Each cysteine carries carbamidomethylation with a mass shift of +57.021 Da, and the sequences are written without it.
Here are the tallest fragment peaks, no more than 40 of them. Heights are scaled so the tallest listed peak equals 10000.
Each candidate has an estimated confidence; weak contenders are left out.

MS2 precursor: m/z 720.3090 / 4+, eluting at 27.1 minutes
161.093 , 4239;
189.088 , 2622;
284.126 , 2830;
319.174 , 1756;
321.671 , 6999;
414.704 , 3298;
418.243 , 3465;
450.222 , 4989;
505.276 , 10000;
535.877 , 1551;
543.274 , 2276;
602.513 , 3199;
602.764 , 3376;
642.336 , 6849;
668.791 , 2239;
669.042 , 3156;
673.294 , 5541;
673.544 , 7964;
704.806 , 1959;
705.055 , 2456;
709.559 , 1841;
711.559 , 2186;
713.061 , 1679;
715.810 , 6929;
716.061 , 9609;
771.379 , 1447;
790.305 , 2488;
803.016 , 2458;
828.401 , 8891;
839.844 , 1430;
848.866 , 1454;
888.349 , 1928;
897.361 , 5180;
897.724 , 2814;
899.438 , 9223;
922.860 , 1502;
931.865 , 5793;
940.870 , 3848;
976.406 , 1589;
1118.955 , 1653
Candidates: no reliable match
Measured neutral mass: 2877.207 Da

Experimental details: Proteolytic enzyme: trypsin. Fragmentation: HCD; instrument: Orbitrap Exploris 480.